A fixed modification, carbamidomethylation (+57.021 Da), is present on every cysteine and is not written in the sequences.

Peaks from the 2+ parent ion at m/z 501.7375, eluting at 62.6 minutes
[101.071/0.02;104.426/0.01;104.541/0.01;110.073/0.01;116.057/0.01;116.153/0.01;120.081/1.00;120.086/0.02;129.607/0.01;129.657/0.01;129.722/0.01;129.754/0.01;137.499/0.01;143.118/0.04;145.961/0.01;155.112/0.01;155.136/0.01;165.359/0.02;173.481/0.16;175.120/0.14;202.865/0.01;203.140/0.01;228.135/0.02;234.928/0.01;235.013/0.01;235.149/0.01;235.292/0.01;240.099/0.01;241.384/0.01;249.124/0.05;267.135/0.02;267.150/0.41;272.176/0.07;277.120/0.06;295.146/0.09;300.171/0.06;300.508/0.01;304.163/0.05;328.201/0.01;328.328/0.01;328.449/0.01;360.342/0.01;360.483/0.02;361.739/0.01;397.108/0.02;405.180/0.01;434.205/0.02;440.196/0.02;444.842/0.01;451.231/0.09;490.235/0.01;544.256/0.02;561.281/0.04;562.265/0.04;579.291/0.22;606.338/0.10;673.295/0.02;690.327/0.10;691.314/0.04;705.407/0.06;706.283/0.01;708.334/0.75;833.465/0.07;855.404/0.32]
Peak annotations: 120.081 immonium F | 708.334 y5+ | 267.150 a2+ | 855.404 y6+ | 579.291 y4+ | 175.120 y1+ | 690.327 y5-H2O+ | 295.146 b2+ | 451.231 y3+ | 277.120 internal FE | 249.124 internal FE-CO | 304.163 y2+ | 562.265 y4-NH3+ | 691.314 y5-NH3+ | 561.281 y4-H2O+ | 434.205 y3-NH3+ | 101.071 immonium Q | 405.180 internal FEQ
Leading candidate: FFEQFER [99%]
Molecular formula: C48H63N11O13; Monoisotopic mass: 1001.4607 Da; Matched intensity: 76%; Cleavages seen: 6 of 6; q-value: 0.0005; Source protein: Probable periplasmic serine endoprotease DegP-like (DVU_1468, Q72C16); Residues: 74-80; Protein's organism: Nitratidesulfovibrio vulgaris; Order not fixed by the main ion series: none
Probably co-isolated: VAGAVGFNLR, charge 2, m/z 502.29; its peaks: 228.135 b3+ | 606.338 y5+ | 705.407 y6+ | 833.465 y8+

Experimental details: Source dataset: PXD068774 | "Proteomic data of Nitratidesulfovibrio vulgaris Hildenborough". Sample origin: Nitratidesulfovibrio vulgaris str. Hildenborough. Sample conditions: strain: Hildenborough DSM 644; material: whole cell pellet; treatment: no sulfamethoxazole; dose: 0 µM; medium: hydrogen, acetate, sulfate; time: day 31, late stationary phase; extract: tryptic digest of crude extract. For digestion, trypsin was used. For these measurements the instrument was Orbitrap Fusion and fragmentation was done by HCD.